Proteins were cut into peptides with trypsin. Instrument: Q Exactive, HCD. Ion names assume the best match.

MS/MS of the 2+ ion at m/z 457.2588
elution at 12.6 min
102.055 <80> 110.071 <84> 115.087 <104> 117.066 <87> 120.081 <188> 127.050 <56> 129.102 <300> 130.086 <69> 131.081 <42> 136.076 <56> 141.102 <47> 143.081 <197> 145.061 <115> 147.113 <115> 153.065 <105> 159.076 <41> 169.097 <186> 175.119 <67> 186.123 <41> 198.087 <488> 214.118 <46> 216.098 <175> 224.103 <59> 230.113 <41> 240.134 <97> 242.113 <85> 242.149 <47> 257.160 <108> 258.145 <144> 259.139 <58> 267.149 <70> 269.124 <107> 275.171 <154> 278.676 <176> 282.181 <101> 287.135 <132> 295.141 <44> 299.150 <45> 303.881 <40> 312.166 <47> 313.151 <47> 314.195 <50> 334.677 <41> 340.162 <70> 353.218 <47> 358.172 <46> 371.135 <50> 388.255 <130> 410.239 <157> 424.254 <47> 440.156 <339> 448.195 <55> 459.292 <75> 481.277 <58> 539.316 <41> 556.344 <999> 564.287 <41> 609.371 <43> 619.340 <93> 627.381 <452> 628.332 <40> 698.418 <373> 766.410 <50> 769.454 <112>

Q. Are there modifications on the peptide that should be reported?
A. No.

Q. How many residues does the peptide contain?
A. 10 residues.

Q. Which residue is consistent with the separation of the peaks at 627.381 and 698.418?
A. The gap is 71.037, which matches alanine (A), residue mass 71.037.

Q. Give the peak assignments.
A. 147.113 y1, 275.171 y2, 388.255 y3, 459.292 y4, 556.344 y5, 278.676 y5++, 627.381 y6, 314.195 y6++, 698.418 y7, 769.454 y8, 145.061 b2, 216.098 b3, 287.135 b4, 358.172 b5, 129.102 y1-H2O, 130.086 y1-NH3, 257.160 y2-H2O, 258.145 y2-NH3, 539.316 y5-NH3, 127.050 b2-H2O, 198.087 b3-H2O, 269.124 b4-H2O, 340.162 b5-H2O, 117.066 a2, 259.139 a4, 115.087 internal-AA-CO, 131.081 internal-SA-CO, 141.102 internal-AP-CO, 143.081 internal-AA, 159.076 internal-SA, 169.097 internal-AP, 214.118 internal-AAA, 230.113 internal-SAA, 240.134 internal-AAP, 242.149 internal-LQ, 282.181 internal-PAL, 353.218 internal-APAL, 410.239 internal-PALQ

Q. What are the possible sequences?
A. GSAAAPALQK - high

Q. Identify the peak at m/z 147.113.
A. Ion: y1. m/z: 147.113. Corresponds to the last residue (K), charge 1+.

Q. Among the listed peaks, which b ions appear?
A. b2, b3, b4 and b5.